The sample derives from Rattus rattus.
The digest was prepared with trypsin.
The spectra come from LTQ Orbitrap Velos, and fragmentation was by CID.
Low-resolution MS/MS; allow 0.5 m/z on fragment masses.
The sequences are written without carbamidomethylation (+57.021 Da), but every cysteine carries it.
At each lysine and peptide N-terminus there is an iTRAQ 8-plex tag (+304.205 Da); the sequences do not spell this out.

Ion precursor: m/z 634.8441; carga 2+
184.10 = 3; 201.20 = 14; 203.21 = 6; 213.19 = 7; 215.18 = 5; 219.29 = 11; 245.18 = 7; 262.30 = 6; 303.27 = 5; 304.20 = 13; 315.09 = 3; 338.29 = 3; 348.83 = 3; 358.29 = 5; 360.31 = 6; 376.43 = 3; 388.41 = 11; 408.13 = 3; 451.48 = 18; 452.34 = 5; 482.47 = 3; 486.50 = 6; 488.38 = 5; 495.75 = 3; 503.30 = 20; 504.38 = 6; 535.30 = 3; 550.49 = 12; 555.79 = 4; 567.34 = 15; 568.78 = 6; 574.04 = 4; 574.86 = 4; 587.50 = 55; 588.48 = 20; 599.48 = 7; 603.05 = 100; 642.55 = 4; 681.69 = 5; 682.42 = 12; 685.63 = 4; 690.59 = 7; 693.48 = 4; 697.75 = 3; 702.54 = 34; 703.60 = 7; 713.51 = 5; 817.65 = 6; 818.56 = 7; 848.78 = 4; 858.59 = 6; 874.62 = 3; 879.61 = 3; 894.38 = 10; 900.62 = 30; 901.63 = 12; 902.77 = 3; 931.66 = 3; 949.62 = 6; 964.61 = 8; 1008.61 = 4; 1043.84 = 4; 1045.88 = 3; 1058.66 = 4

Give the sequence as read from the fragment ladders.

Precursor: m/z 634.8441; charge: 2+; neutral mass: 1267.674 Da.

y series | from C-terminus | start H2O + H+ (19.018):
y2 262.30: +243.28 = a gap (could be D + Q, or E + N, or G + W, or R + S, in either order)
y4 488.38: +226.08 = a gap (could be E + P, or L/I + L/I, in either order)
y5 587.50: +99.12 = V
y6 702.54: +115.04 = D
y7 817.65: +115.11 = D
From the final y ion to the whole peptide (MH+): 451.03 = perhaps F, or M(+15.99), after taking off the terminal +304.21

b ions, from the N-terminus, starting at a proton (1.007):
b1 452.34: +451.33 = perhaps F, or M(+15.99), after taking off the terminal +304.21
b2 567.34: +115.00 = D
b3 682.42: +115.08 = D

Combined: {451.33}DDV{226.08}{243.28}. These steps give only the mass of each gap.

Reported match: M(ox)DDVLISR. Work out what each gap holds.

(itraq8)-M(ox) weighs 451.241, for the gap of 451.33.
LI weighs 226.168, for the gap of 226.08.
SR weighs 243.133, for the gap of 243.28.
Whole peptide: calculated 1267.675 Da, measured 1267.674.

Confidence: 99%
Peak assignments: 262.30 -> y2+ | 488.38 -> y4+ | 587.50 -> y5+ | 702.54 -> y6+ | 817.65 -> y7+ | 452.34 -> b1+ | 567.34 -> b2+ | 682.42 -> b3+ | 245.18 -> y2-NH3+ | 358.29 -> y3-NH3+ | 588.48 -> y5+ isotope | 703.60 -> y6+ isotope